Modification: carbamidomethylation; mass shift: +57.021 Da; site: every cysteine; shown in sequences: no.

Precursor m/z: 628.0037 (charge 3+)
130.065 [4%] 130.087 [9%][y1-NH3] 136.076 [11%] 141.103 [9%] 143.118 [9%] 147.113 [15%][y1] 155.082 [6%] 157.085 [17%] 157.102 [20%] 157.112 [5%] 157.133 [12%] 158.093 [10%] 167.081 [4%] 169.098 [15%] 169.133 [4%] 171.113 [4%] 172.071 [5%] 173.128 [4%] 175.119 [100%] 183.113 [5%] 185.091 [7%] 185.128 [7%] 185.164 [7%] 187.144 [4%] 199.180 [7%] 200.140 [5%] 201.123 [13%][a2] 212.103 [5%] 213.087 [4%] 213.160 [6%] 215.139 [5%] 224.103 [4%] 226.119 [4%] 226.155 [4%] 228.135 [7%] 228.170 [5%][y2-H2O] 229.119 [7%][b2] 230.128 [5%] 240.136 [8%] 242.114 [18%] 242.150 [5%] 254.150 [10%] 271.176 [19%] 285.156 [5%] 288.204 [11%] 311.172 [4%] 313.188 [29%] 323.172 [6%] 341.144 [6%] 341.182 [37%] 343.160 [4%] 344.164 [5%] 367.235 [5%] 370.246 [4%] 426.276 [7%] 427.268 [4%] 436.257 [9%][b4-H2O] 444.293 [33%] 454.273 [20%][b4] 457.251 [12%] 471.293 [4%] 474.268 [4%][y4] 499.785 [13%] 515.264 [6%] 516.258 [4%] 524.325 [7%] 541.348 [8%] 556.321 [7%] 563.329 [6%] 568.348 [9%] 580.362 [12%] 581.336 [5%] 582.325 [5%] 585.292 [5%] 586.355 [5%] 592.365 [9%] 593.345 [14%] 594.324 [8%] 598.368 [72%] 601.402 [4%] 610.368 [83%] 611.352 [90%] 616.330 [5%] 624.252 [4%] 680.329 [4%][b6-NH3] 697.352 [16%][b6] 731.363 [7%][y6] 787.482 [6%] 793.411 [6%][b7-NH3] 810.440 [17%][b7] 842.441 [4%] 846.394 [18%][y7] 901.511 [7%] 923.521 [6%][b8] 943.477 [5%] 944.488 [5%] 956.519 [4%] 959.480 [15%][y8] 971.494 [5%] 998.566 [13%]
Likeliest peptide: DLKPENLLLDEQNNVK
Confidence: probable, 90%
Modifications: none
Chemical formula: C81H136N22O29
Theoretical neutral mass: 1880.9844 Da
Share of listed intensity explained: 15%
Bonds covered: 9 of 15
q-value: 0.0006
Measured neutral mass: 1880.989 Da

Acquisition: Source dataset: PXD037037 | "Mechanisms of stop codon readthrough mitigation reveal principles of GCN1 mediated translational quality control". Species in the dataset: Caenorhabditis elegans and Homo sapiens. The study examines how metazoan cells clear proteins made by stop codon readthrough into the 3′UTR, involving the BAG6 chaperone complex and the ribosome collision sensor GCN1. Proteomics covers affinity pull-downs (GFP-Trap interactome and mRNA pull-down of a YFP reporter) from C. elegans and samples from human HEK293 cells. enzyme=trypsin. Instrument used: Q Exactive HF. Fragmentation used: HCD.